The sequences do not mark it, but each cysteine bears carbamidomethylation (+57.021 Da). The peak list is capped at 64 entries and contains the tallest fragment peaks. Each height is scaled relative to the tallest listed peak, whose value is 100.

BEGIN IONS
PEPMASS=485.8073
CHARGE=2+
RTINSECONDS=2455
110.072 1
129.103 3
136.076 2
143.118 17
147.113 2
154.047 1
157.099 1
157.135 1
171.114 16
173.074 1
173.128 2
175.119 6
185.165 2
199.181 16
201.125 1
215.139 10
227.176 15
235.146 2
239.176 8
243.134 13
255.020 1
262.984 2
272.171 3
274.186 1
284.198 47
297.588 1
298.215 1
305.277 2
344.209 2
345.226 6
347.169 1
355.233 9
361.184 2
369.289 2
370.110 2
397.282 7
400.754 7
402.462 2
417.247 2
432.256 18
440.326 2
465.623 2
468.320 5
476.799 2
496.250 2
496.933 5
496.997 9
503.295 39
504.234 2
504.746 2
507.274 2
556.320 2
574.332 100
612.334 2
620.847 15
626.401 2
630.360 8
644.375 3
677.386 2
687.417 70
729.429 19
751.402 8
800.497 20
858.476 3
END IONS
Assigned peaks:
574.332,y6
687.417,y7
284.198,b3
503.295,y5
800.497,y8
432.256,y4
143.118,a2
199.181,int. II-CO
171.114,b2
227.176,int. II
400.754,y8²⁺
397.282,b4
175.119,y1
345.226,y3
468.320,b5
440.326,a5
369.289,a4
476.799,p-H2O²⁺
344.209,y7²⁺
556.320,y6-H2O
298.215,int. IIA
274.186,y2
Possible peptides:
* GIIIAASAVR (prob. 99%)
Modifications: none
Chemical formula: C43H79N13O12
Calculated mass: 969.5971 Da
Backbone bonds with an ion: 8 of 9
Taxon: Homo sapiens
Observed mass: 969.600 Da

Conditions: The sample originates from Homo sapiens. The fragmentation method was HCD.